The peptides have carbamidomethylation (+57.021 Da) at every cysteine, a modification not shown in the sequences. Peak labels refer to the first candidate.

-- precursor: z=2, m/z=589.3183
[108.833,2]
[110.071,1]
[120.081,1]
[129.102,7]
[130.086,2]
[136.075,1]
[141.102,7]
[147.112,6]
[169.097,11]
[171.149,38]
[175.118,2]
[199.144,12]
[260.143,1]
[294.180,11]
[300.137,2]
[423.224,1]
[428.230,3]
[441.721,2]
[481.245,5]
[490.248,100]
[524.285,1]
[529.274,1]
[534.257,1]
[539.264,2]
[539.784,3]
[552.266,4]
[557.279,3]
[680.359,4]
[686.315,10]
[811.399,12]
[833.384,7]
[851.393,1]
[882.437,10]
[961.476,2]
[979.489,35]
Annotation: y1+ 147.112; y2+ 294.180; y3+ 423.224; y4+ 552.266; y5+ 680.359; y6+ 811.399; y7+ 882.437; y7++ 441.721; y8+ 979.489; y8++ 490.248; y9++ 539.784; b2+ 199.144; y1-H2O+ 129.102; y1-NH3+ 130.086; y4-H2O+ 534.257; y8-H2O+ 961.476; y8-H2O++ 481.245; a2+ 171.149; int(PA-CO) 141.102; int(PA) 169.097; int(MK) 260.143; int(PAM) 300.137; int(PAMK) 428.230; int(PAMKEE) 686.315; imm F 120.081
Best candidate: VVPAMKEEFK
Match probability: 0.99
PTMs: none
Monoisotopic mass: 1176.6213 Da
Cleavages seen: 9 of 9
Protein match: Large ribosomal subunit protein uL5c (AXG93_3256s1100, A0A176VLP2)
Position in protein: 96-105
Residues whose order the peaks leave open: none

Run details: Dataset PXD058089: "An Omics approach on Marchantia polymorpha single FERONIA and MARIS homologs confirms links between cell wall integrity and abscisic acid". Biological source: Marchantia polymorpha. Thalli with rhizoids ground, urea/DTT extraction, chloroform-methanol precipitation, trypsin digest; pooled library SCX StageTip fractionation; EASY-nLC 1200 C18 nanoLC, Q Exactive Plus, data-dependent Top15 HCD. Recorded for this sample: run type: fraction series; material: thallus with rhizoids; pooled conditions: Tak-1, Tak-2, Mpfer-1, Mpmri-1; extract: strong cation exchange fractionation; fraction: SCX fraction 7. The protease here was trypsin. Tandem mass spectra were obtained on Q Exactive Plus by means of HCD fragmentation.